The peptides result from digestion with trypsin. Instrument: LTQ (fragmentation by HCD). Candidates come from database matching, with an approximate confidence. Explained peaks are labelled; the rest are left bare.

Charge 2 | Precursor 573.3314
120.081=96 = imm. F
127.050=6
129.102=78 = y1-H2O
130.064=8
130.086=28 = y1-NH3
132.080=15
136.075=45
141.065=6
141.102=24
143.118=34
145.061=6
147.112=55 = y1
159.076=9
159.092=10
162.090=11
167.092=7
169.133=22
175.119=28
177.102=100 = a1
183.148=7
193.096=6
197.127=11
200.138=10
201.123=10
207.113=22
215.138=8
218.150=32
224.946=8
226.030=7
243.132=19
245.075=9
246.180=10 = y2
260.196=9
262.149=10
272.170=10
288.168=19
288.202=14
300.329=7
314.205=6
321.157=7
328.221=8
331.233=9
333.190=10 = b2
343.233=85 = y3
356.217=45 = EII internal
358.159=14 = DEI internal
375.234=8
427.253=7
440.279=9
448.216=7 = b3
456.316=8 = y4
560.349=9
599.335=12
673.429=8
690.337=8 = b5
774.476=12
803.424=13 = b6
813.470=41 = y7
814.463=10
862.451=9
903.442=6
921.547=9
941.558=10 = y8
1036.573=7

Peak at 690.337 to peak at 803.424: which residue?
The gap amounts to 113.087; the matching residue is leucine or isoleucine (L/I) at residue mass 113.084.

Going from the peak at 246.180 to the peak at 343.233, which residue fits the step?
Gap of 97.053 observed, consistent with residue mass 97.053 for proline (P).

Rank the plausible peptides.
{"[Carbamidomethyl]-FKDEIIPVK": "85%"}

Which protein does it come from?
3-ketoacyl-CoA thiolase 2, peroxisomal (PED1, Q56WD9), residues 234 to 242.